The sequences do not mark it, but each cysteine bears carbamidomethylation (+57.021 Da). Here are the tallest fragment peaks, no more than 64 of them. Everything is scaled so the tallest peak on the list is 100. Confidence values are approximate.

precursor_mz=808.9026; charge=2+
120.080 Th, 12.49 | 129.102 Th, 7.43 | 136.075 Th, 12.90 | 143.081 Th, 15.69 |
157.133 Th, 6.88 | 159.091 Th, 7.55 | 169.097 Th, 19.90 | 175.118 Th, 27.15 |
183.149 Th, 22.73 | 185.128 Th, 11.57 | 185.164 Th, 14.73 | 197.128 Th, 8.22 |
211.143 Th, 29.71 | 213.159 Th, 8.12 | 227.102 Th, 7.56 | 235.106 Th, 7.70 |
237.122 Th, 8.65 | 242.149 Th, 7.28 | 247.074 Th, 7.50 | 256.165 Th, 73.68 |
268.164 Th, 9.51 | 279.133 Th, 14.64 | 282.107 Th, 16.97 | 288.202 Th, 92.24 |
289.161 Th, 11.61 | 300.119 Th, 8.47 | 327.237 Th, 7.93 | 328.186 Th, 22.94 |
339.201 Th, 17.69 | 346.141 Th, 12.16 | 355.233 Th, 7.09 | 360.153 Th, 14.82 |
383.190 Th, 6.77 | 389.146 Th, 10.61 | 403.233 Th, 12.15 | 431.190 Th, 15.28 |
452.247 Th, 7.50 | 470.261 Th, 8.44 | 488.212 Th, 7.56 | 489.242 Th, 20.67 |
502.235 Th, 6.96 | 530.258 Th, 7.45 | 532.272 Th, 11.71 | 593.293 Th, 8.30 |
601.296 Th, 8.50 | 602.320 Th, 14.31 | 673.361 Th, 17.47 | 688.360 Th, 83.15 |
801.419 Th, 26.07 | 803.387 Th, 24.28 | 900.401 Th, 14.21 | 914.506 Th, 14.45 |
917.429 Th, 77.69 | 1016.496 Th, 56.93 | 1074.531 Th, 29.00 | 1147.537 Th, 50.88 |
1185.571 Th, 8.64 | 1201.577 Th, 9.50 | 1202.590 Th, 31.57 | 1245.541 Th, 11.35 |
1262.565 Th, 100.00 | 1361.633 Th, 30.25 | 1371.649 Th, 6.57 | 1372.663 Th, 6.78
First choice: AALVDMVNDGVEDLR
Match probability: 99%
Mods: none | Molecular formula: C67H113N19O25S | Precursor error: +1.9 ppm | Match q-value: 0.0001 | Protein match: Glutathione S-transferase P (GSTP1, P09211)
Annotation: 175.12 = y1+ +R; 288.20 = y2+ +L; 403.23 = y3+ +D; 532.27 = y4+ +E; 688.36 = y6+ +GV; 803.39 = y7+ +D; 917.43 = y8+ +N; 1016.50 = y9+ +V; 1147.54 = y10+ +M; 1262.57 = y11+ +D; 1361.63 = y12+ +V; 143.08 = b2+ +AA; 256.17 = b3+ +L; 355.23 = b4+ +V; 470.26 = b5+ +D; 601.30 = b6+ +M; 900.40 = y8-NH3+; 1245.54 = y11-NH3+; 452.25 = b5-H2O+; 327.24 = a4+; 157.13 = internal AL-CO; 185.13 = internal AL; 185.16 = internal LV-CO; 213.16 = internal LV; 247.07 = internal DM; 328.19 = internal LVD; 346.14 = internal VDM

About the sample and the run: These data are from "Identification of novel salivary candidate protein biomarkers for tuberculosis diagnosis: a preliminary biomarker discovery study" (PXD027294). In terms of species, the sample is from Homo sapiens. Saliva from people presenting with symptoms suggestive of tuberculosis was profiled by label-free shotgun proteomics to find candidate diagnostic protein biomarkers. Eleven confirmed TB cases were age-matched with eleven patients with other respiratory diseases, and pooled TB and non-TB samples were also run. The sample: material: saliva. Protein cleavage by trypsin. Mass spectrometer: Q Exactive. Fragmentation method: HCD.